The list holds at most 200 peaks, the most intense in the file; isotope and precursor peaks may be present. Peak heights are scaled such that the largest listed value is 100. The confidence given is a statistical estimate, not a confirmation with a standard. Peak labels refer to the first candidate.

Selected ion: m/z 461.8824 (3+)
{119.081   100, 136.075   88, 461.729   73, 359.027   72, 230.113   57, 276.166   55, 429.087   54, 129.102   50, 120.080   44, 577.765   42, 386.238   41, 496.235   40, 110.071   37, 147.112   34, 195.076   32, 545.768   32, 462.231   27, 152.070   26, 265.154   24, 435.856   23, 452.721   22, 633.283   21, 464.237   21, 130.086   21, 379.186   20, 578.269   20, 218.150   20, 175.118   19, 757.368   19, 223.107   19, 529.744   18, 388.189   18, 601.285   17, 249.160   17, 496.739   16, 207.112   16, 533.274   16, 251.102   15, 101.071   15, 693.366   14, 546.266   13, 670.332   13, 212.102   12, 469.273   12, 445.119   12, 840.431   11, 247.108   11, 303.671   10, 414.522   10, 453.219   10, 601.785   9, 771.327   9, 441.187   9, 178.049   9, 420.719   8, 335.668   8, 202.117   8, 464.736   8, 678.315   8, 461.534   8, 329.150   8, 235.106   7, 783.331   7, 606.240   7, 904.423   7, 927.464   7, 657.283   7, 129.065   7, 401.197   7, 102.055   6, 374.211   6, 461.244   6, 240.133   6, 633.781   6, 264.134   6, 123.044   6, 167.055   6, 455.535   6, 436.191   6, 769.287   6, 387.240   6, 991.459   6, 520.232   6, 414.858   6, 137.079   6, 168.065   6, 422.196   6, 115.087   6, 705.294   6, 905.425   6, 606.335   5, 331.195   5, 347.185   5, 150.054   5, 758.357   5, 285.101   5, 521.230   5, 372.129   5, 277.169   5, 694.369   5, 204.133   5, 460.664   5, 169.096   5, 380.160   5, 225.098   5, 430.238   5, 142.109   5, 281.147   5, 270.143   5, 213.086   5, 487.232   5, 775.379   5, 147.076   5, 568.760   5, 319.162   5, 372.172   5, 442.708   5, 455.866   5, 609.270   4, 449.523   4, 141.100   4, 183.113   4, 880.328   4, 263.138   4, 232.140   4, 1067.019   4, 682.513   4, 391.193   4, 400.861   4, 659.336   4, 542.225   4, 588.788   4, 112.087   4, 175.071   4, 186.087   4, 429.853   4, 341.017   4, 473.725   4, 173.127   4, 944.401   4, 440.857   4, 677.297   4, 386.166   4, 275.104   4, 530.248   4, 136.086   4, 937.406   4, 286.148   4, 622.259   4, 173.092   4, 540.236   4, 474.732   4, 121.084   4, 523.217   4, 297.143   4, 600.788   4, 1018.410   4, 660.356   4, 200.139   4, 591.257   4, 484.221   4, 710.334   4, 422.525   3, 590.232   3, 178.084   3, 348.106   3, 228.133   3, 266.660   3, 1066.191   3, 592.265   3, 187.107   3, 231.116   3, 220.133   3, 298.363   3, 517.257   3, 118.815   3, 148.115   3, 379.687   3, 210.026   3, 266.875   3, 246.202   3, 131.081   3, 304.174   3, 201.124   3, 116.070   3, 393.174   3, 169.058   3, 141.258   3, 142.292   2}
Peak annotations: imm Y (136.075) | b2 (230.113) | y1-H2O (129.102) | imm F (120.080) | y10^2 (577.765) | y4 (386.238) | y9^2 (496.235) | imm H (110.071) | y1 (147.112) | y10-CH4SO^2 (545.768) | y8^2 (452.721) | y11-NH3^2 (633.283) | y9-CH4SO^2 (464.237) | y1-NH3 (130.086) | y7^2 (379.186) | y10^2 M+1 (578.269) | y2 (218.150) | y7 (757.368) | y9^2 M+1 (496.739) | y5 (533.274) | imm Q (101.071) | y7-CH4SO (693.366) | y10-CH4SO^2 M+1 (546.266) | y6 (670.332) | b2-H2O (212.102) | y5-CH4SO (469.273) | y8-CH4SO (840.431) | y6-CH4SO^2 (303.671) | y8^2 M+1 (453.219) | y8-CH4SO^2 (420.719) | y6^2 (335.668) | a2 (202.117) | y9-CH4SO^2 M+1 (464.736) | y8 (904.423) | y9-CH4SO (927.464) | internal-PAA (240.133) | y11-NH3^2 M+1 (633.781) | y4 M+1 (387.240) | y9 (991.459) | imm Y M+1 (137.079) | y8 M+1 (905.425) | y6-CH4SO (606.335) | y7-CH4SO^2 (347.185) | internal-SHM(+15.99) (372.129) | y7-CH4SO M+1 (694.369) | b2-NH3 (213.086) | y9-H2O^2 (487.232) | y10-H2O^2 (568.760) | b5-H2O (609.270) | imm F M+1 (121.084) | y2-H2O (200.139) | b2 M+1 (231.116) | y1 M+1 (148.115) | y7^2 M+1 (379.687) | y6-CH4SO^2 M+1 (304.174) | y2-NH3 (201.124) | b3 (393.174)
Peptide: TQYSFSHM(+15.99)PAAK
Assignment confidence: near certain
Chemical formula: C61H90N16O19S; Calculated mass: 1382.6289 Da; Protein: formate--tetrahydrofolate ligase (Mp_7g15390, A0AAF6BZV5); Protein's organism: Marchantia polymorpha; Neutral mass: 1382.625 Da

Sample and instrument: The sample analysed here came from Marchantia polymorpha. Conditions of this sample: run type: fraction series; material: thallus with rhizoids; pooled conditions: Tak-1, Tak-2, Mpfer-1, Mpmri-1; extract: strong cation exchange fractionation; fraction: SCX fraction 8. The digest was prepared with trypsin. Instrument: Q Exactive Plus (fragmentation by HCD).